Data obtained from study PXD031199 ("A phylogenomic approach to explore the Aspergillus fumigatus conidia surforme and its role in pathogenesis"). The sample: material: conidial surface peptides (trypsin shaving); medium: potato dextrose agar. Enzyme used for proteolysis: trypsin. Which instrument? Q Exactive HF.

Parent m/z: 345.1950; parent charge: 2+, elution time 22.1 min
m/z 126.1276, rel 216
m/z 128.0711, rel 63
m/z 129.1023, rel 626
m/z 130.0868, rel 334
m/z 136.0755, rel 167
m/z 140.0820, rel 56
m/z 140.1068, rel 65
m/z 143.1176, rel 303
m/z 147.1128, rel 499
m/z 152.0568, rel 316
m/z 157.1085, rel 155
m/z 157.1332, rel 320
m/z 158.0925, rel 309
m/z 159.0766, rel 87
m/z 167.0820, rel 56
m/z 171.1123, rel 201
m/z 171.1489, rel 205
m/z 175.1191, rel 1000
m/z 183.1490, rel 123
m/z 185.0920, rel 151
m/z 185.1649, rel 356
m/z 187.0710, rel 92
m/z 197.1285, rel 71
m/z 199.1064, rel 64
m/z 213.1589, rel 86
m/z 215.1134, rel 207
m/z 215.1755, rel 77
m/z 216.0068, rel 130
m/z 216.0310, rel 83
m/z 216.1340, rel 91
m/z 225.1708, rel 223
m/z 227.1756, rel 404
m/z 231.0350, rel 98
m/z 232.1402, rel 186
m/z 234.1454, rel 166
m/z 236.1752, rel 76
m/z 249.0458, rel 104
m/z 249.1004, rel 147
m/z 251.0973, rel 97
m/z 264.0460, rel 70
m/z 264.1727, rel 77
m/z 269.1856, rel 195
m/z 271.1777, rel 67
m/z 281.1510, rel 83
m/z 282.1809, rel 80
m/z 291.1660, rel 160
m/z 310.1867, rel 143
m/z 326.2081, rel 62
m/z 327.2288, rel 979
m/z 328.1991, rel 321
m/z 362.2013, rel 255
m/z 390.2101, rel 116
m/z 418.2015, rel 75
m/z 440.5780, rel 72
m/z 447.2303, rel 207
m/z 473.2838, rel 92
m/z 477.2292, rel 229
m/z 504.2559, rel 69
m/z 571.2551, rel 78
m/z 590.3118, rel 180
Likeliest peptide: VLDAGSK
Chance of being right: 75%
Close rivals: VLEGGSK [20%]
The evidence is split between these peptides.
Matched peaks under the best match:
m/z 126.1276, rel 216, ann ?
m/z 128.0711, rel 63, ann ?
m/z 129.1023, rel 626, ann y1-H2O
m/z 130.0868, rel 334, ann y1-NH3
m/z 136.0755, rel 167, ann ?
m/z 140.0820, rel 56, ann ?
m/z 140.1068, rel 65, ann ?
m/z 143.1176, rel 303, ann ?
m/z 147.1128, rel 499, ann y1
m/z 152.0568, rel 316, ann ?
m/z 157.1085, rel 155, ann ?
m/z 157.1332, rel 320, ann ?
m/z 158.0925, rel 309, ann ?
m/z 159.0766, rel 87, ann ?
m/z 167.0820, rel 56, ann ?
m/z 171.1123, rel 201, ann ?
m/z 171.1489, rel 205, ann ?
m/z 175.1191, rel 1000, ann ?
m/z 183.1490, rel 123, ann ?
m/z 185.0920, rel 151, ann ?
m/z 185.1649, rel 356, ann a2
m/z 187.0710, rel 92, ann ?
m/z 197.1285, rel 71, ann ?
m/z 199.1064, rel 64, ann ?
m/z 213.1589, rel 86, ann b2
m/z 215.1134, rel 207, ann ?
m/z 215.1755, rel 77, ann ?
m/z 216.0068, rel 130, ann ?
m/z 216.0310, rel 83, ann ?
m/z 216.1340, rel 91, ann y2-H2O
m/z 225.1708, rel 223, ann ?
m/z 227.1756, rel 404, ann ?
m/z 231.0350, rel 98, ann ?
m/z 232.1402, rel 186, ann ?
m/z 234.1454, rel 166, ann y2
m/z 236.1752, rel 76, ann ?
m/z 249.0458, rel 104, ann ?
m/z 249.1004, rel 147, ann ?
m/z 251.0973, rel 97, ann ?
m/z 264.0460, rel 70, ann ?
m/z 264.1727, rel 77, ann ?
m/z 269.1856, rel 195, ann ?
m/z 271.1777, rel 67, ann ?
m/z 281.1510, rel 83, ann ?
m/z 282.1809, rel 80, ann ?
m/z 291.1660, rel 160, ann y3
m/z 310.1867, rel 143, ann ?
m/z 326.2081, rel 62, ann ?
m/z 327.2288, rel 979, ann ?
m/z 328.1991, rel 321, ann ?
m/z 362.2013, rel 255, ann y4
m/z 390.2101, rel 116, ann ?
m/z 418.2015, rel 75, ann ?
m/z 440.5780, rel 72, ann ?
m/z 447.2303, rel 207, ann ?
m/z 473.2838, rel 92, ann ?
m/z 477.2292, rel 229, ann y5
m/z 504.2559, rel 69, ann ?
m/z 571.2551, rel 78, ann ?
m/z 590.3118, rel 180, ann y6